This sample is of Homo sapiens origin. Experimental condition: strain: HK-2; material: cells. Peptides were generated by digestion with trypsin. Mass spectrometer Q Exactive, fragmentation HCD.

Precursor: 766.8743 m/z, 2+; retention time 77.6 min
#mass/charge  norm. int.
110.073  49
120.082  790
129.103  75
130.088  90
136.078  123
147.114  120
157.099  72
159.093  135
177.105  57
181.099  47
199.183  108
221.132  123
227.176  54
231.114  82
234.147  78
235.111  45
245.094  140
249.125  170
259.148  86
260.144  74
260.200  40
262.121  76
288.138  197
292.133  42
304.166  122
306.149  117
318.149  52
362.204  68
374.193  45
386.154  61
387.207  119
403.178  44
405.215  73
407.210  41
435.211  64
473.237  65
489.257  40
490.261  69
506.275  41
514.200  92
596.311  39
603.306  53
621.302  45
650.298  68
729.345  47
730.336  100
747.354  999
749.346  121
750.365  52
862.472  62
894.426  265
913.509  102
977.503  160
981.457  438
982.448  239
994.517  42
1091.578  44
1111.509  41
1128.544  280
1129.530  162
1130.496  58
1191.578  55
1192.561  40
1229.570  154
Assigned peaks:
mz,ion
147.114,y1+ +K
234.147,y2+ +S
362.204,y3+ +Q
490.261,y4+ +Q
650.298,y5+ +C[+57.0215]
747.354,y6+ +P
894.426,y7+ +F
981.457,y8+ +S
1128.544,y9+ +F
1229.570,y10+ +T
157.099,b2+ +VG
304.166,b3+ +F
405.215,b4+ +T
130.088,y1-NH3+
473.237,y4-NH3+
729.345,y6-H2O+
730.336,y6-NH3+
1111.509,y9-NH3+
387.207,b4-H2O+
621.302,b6-H2O+
129.103,a2+
221.132,internal FT-CO
231.114,internal FT-H2O
235.111,internal FS
249.125,internal FT
288.138,internal GFT-H2O
306.149,internal GFT
386.154,internal PC[+57.0215]Q
120.082,F immonium
Best candidate: VGFTFSFPC[+57.0215]QQSK
Confidence in the match: very high
Modifications: carbamidomethylation on C9
Formula: C70H101N17O20S
Monoisotopic mass: 1531.7129 Da
Precursor error: +13.8 ppm
Matched intensity: 65%
Protein's organism: Homo sapiens
Specificity: one end was not made by the enzyme
Stretches of unproven order: V1-G2